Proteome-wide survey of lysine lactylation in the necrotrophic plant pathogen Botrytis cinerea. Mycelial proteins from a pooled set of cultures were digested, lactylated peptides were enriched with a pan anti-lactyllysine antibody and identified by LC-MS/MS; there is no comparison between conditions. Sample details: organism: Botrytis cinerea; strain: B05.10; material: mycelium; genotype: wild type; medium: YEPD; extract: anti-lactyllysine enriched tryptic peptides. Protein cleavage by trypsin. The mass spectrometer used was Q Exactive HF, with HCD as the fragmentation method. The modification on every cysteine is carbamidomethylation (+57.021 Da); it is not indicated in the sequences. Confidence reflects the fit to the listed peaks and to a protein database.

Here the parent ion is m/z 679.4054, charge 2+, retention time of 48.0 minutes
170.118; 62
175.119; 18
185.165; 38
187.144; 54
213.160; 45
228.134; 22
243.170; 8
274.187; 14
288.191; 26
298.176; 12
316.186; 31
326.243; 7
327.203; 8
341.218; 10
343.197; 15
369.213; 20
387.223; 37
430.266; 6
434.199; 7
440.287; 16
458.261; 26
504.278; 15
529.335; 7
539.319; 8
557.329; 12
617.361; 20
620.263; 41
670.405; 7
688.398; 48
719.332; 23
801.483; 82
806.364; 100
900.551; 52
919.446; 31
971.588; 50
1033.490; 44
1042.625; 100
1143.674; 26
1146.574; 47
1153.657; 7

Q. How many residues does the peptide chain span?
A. Length: 12 residues.

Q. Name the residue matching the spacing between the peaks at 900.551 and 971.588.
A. Gap 71.037: alanine (A), residue mass 71.037.

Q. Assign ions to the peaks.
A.
  175.119 y(1)+
  274.187 y(2)+
  504.278 y(4)+
  617.361 y(5)+
  688.398 y(6)+
  801.483 y(7)+
  900.551 y(8)+
  971.588 y(9)+
  1042.625 y(10)+
  1143.674 y(11)+
  316.186 b(2)+
  387.223 b(3)+
  458.261 b(4)+
  557.329 b(5)+
  298.176 b(2)-H2O+
  369.213 b(3)-H2O+
  539.319 b(5)-H2O+
  187.144 a(1)+
  288.191 a(2)+
  430.266 a(4)+
  529.335 a(5)+
  185.165 internal VL-CO
  213.160 internal VL
  343.197 internal TAAV

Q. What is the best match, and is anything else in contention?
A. {"K(hib)TAAVLALTEVR": "90%"}

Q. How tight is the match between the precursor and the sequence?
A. We calculate m/z 679.4061, so the error is -1.0 ppm.

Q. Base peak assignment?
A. What appears at m/z 1042.625 is y(10)+, namely the last 10 residues (AAVLALTEVR), charge 1+.

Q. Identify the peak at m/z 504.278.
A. Ion: y(4)+. m/z: 504.278. Corresponds to the last 4 residues (TEVR), charge 1+.

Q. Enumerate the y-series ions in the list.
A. y1, y2, y4, y5, y6, y7, y8, y9, y10 and y11.